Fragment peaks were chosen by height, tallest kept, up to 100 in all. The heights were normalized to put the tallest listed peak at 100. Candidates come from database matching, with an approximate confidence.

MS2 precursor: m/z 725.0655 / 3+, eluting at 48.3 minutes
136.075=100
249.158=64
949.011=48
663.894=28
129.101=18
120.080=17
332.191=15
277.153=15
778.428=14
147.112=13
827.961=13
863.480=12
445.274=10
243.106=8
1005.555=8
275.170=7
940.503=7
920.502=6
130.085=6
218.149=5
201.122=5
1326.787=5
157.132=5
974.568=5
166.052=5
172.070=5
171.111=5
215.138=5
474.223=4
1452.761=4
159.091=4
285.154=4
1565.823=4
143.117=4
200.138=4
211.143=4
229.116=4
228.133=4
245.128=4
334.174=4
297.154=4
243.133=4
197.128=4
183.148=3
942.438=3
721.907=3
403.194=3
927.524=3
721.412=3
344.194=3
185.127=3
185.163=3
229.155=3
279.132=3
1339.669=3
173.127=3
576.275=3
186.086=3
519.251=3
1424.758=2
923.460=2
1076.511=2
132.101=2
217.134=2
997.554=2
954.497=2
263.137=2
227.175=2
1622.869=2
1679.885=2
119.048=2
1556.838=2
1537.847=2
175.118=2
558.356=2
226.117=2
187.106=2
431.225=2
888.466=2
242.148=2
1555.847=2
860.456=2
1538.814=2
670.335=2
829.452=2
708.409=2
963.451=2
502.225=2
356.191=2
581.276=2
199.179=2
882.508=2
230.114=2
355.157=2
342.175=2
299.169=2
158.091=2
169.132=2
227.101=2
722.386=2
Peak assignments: 147.112 -> y1 | 218.149 -> y2 | 275.170 -> y3 | 332.191 -> y4 | 445.274 -> y5 | 558.356 -> y6 | 974.568 -> y10 | 1326.787 -> y13 | 663.894 -> y13(2+) | 721.412 -> y14(2+) | 1555.847 -> y15 | 778.428 -> y15(2+) | 827.961 -> y16(2+) | 863.480 -> y17(2+) | 920.502 -> y18(2+) | 949.011 -> y19(2+) | 1005.555 -> y20(2+) | 277.153 -> b2 | 334.174 -> b3 | 519.251 -> b5 | 129.101 -> y1-18 | 130.085 -> y1-17 | 200.138 -> y2-18 | 201.122 -> y2-17 | 1537.847 -> y15-18 | 1538.814 -> y15-17 | 940.503 -> y19-17(2+) | 502.225 -> b5-17 | 249.158 -> a2 | 143.117 -> LG-28 internal | 157.132 -> AI-28 internal | 158.091 -> NA-28 internal | 169.132 -> PV-28 internal | 171.111 -> LG internal | 172.070 -> GN internal | 185.127 -> AI internal | 186.086 -> NA internal | 197.128 -> PV internal | 199.179 -> IL-28 internal | 217.134 -> PF-28 internal | 227.175 -> IL internal | 228.133 -> LGG internal | 243.106 -> GNA internal | 245.128 -> PF internal | 285.154 -> LGN internal | 299.169 -> LGGA internal | 342.175 -> GNAV internal | 356.191 -> LGNA internal | 120.080 -> F immonium | 136.075 -> Y immonium | 1556.838 -> y15 13C
Best match: YLGNAVNDPVRPFTAILGGAK, probability 0.99
Calculated mass: 2172.1691 Da
Precursor error: +2.5 ppm
Bonds covered: 15 of 20

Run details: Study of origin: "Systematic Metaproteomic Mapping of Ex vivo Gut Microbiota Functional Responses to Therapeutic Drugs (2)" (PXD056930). Recorded for this sample: organism: human gut metagenome; material: feces (ex vivo cultured gut microbiota). Enzyme used for proteolysis: trypsin. For these measurements the instrument was Orbitrap Exploris 480 and fragmentation was done by HCD.